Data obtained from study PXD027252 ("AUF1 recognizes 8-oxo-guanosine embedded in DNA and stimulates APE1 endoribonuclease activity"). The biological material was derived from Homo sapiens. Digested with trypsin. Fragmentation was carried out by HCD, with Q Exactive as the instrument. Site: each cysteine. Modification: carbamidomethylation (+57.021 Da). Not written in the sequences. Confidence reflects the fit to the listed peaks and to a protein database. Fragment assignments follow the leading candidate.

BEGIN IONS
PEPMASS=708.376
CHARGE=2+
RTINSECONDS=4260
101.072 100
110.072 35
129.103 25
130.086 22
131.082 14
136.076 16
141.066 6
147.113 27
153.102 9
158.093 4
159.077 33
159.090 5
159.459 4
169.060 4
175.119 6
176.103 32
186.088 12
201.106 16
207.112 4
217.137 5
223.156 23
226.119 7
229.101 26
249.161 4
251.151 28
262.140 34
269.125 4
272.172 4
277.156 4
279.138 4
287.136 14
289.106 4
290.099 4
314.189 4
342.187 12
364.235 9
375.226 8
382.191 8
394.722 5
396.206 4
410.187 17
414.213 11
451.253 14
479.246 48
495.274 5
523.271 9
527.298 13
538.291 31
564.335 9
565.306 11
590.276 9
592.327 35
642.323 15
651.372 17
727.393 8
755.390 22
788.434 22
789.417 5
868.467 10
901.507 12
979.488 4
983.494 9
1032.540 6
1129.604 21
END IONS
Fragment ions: 147.113 y1 +K; 262.140 y2 +D; 375.226 y3 +L; 538.291 y4 +Y; 651.372 y5 +I; 788.434 y6 +H; 394.722 y6(2+); 901.507 y7 +I; 451.253 y7(2+); 1032.540 y8 +M; 1129.604 y9 +P; 565.306 y9(2+); 159.077 b2 +TG; 287.136 b3 +Q; 129.103 y1-18; 130.086 y1-17; 141.066 b2-18; 269.125 b3-18; 131.082 a2; 342.187 internal PMI; 364.235 internal IHI; 382.191 internal MIH; 414.213 internal HIY; 479.246 internal PMIH; 495.274 internal MIHI; 527.298 internal IHIY; 592.327 internal PMIHI; 755.390 internal PMIHIY; 101.072 imm Q; 110.072 imm H; 136.076 imm Y
Possible peptides:
1. TGQPMIHIYLDK - 99%
Chemical formula: C64H102N16O18S
Explained intensity: 67%
From protein: RNA-binding protein EWS (EWSR1, Q01844)
Order not shown by the fragments: T1-G2